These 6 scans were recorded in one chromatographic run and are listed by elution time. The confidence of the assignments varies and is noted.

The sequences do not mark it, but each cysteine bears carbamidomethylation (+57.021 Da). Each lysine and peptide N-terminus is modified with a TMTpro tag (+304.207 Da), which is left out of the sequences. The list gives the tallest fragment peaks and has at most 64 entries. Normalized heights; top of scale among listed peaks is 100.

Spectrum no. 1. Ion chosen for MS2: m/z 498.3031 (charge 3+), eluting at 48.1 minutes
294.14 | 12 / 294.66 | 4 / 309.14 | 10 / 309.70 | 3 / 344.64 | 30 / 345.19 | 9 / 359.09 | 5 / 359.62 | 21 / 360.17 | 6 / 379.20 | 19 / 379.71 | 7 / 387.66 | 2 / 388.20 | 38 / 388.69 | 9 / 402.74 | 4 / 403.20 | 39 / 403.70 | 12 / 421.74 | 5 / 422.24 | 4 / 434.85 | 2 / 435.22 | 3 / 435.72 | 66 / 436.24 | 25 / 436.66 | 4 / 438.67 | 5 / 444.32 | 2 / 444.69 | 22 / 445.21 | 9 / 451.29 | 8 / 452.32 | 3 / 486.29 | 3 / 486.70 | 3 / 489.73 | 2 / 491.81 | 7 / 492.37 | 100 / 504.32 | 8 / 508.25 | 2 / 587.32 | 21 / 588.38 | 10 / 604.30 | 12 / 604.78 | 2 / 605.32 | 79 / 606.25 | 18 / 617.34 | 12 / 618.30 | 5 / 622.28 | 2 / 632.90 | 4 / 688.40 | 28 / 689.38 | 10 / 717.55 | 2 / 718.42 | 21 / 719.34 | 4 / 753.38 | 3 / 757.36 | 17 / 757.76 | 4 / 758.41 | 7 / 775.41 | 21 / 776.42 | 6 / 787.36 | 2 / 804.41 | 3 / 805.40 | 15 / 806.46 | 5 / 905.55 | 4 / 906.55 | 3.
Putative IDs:
* QNDIIPGK (confidence 60%)
* another sequence or form (confidence 40%)
Matched peaks: y4^2 at 359.62, b4-H2O^2 at 379.20, b4^2 at 388.20, b5-H2O^2 at 435.72, b5^2 at 444.69, y1 at 451.29, y1 13C at 452.32, precursor-H2O^3 at 492.37, y2 at 508.25, y3-H2O at 587.32, y3-H2O 13C at 588.38, y3 at 605.32, y3 13C at 606.25, y4 at 718.42, y4 13C at 719.34, b4-H2O at 757.36, b4 at 775.41, b4 13C at 776.42

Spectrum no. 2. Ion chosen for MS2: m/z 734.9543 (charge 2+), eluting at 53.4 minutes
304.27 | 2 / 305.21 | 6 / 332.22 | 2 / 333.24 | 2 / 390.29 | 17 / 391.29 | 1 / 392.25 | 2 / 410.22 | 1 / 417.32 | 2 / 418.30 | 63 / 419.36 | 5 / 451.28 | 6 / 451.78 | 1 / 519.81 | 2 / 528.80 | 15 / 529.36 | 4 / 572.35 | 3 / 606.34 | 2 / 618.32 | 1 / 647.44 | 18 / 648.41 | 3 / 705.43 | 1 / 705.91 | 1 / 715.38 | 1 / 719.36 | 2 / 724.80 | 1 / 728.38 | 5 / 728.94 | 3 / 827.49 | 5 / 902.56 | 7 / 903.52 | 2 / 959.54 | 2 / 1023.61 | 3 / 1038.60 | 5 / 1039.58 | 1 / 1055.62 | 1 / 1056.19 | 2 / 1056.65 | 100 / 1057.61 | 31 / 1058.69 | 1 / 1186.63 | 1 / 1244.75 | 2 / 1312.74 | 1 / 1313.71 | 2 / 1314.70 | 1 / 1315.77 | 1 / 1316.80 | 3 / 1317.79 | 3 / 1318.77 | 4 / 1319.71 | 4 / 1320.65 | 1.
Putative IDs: not identified

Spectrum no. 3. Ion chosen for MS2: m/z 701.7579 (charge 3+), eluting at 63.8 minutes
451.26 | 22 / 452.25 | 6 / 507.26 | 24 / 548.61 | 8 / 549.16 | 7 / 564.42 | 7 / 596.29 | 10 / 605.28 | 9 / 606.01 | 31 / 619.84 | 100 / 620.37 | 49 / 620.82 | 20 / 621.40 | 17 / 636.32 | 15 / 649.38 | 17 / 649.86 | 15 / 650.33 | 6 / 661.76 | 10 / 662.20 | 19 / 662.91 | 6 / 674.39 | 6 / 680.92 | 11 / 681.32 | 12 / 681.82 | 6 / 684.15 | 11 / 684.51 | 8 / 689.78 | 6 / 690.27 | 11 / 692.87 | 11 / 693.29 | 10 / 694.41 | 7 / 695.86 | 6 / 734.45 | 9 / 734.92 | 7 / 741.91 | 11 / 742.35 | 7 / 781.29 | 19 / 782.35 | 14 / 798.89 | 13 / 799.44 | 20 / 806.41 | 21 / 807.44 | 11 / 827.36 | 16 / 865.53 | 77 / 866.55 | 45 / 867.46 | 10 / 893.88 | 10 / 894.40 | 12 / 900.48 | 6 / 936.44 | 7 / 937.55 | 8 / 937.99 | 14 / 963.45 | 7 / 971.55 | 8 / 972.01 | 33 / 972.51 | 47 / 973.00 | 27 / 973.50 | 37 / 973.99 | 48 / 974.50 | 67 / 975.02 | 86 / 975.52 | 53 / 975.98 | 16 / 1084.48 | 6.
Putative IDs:
* SDEAVKPFGLK (confidence 85%)
* another sequence or form (confidence 15%)
Modifications: only the fixed ones
Monoisotopic mass: 2102.2557 Da
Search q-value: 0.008
Matched peaks: y1 at 451.26, y1 13C at 452.25, b2 at 507.26, y2 at 564.42, b6^2 at 619.84, y3 at 621.40, b3 at 636.32, y6^2 at 649.38, precursor-H2O^3 at 695.86, y8^2 at 734.45, b8^2 at 741.91, y9^2 at 798.89, b5 at 806.41, b5 13C at 807.44, y5 at 865.53, y5 13C at 866.55

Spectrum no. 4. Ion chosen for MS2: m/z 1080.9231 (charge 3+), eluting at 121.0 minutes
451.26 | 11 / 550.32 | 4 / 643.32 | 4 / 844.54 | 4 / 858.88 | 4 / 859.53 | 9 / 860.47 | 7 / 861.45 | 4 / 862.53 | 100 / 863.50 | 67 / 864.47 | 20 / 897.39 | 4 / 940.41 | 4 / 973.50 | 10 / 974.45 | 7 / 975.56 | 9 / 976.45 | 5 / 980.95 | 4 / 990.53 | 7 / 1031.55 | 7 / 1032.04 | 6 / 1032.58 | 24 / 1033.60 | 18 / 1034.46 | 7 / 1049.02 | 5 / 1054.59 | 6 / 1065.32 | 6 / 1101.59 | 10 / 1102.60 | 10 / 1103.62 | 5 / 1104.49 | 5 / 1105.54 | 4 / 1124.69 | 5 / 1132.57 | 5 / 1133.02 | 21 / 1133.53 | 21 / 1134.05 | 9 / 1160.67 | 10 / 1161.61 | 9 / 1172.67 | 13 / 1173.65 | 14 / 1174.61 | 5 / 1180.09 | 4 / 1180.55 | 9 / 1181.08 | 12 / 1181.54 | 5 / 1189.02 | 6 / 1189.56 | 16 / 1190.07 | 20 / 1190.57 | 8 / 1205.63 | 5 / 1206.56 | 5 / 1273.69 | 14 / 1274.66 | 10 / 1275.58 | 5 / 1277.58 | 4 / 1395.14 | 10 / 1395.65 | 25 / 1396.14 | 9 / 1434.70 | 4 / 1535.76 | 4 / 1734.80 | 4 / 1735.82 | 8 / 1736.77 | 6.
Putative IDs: no peptide assigned

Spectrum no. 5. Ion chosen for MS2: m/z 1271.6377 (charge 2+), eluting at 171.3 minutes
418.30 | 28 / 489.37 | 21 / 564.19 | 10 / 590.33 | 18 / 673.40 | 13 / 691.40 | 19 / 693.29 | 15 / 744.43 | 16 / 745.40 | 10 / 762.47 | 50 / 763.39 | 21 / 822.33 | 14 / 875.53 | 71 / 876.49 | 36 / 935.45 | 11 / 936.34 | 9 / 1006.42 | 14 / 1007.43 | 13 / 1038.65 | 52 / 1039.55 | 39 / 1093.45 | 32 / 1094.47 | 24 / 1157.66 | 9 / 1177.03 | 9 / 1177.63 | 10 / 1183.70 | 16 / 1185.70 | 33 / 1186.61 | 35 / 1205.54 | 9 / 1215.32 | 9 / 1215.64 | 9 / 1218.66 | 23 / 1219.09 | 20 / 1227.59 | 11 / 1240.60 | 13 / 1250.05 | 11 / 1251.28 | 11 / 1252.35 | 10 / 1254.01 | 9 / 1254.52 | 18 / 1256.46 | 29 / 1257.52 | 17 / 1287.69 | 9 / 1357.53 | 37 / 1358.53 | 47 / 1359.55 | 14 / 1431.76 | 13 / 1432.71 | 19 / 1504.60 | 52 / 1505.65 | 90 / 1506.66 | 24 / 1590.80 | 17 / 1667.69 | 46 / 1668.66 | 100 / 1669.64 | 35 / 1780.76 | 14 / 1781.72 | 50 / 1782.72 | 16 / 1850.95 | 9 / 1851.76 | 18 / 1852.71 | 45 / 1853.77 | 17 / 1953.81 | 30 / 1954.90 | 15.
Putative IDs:
* LATTALYFTYSALEEEMER (confidence 99%)
Modifications: only the fixed ones
Monoisotopic mass: 2541.2633 Da
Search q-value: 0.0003
Matched peaks: b1 at 418.30, b2 at 489.37, y4 at 564.19, b3 at 590.33, b4-H2O at 673.40, b4 at 691.40, y5 at 693.29, b5-H2O at 744.43, b5-H2O 13C at 745.40, b5 at 762.47, b5 13C at 763.39, y6 at 822.33, b6 at 875.53, b6 13C at 876.49, y7 at 935.45, y8 at 1006.42, b7 at 1038.65, b7 13C at 1039.55, y9 at 1093.45, y9 13C at 1094.47, a8 at 1157.66, b8 at 1185.70, y10 at 1256.46, y10 13C at 1257.52, y11 at 1357.53, b10-H2O at 1431.76, y12 at 1504.60, y13 at 1667.69, y14 at 1780.76, y15 at 1851.76

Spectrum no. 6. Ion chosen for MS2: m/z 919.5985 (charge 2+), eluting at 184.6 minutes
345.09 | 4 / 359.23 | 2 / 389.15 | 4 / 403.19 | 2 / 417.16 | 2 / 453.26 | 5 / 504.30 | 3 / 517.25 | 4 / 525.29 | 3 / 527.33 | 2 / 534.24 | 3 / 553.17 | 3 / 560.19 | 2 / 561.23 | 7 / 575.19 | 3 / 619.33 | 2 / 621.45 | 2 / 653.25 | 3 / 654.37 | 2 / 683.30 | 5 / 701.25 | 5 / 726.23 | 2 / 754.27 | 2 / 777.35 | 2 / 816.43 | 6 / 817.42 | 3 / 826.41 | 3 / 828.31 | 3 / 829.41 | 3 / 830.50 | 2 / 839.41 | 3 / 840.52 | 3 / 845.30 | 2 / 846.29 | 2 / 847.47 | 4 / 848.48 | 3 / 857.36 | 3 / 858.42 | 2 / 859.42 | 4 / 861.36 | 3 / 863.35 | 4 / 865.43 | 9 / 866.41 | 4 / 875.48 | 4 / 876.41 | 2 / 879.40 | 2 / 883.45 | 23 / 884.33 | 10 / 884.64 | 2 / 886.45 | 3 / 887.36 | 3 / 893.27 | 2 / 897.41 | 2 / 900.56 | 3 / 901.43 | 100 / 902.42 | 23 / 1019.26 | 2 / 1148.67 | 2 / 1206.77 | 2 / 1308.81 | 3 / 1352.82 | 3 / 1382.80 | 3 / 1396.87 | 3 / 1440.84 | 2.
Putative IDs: no reliable match

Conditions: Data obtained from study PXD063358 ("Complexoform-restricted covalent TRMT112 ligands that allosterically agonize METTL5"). Taxonomy: Homo sapiens. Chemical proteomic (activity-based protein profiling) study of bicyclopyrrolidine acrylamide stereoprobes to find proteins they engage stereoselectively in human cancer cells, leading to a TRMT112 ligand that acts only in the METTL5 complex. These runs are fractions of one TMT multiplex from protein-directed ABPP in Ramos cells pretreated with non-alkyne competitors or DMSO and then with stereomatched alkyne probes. Conditions of this sample: strain: Ramos; material: cells; extract: streptavidin enrichment of probe-labelled proteins (protein-directed ABPP); method: TMT multiplex, MS3, Orbitrap; multiplexed conditions: DMSO or competitors FWG-1A, FWG-1B, FWG-2A, FWG-2B (50 µM, 3 h) followed by alkyne probes FWG-3A, FWG-3B, FWG-4A, FWG-4B (10 µM, 1 h); fraction: 09. Digest: trypsin. Fragmentation mode: CID. Fragment masses are of low resolution, good to about 0.5 m/z.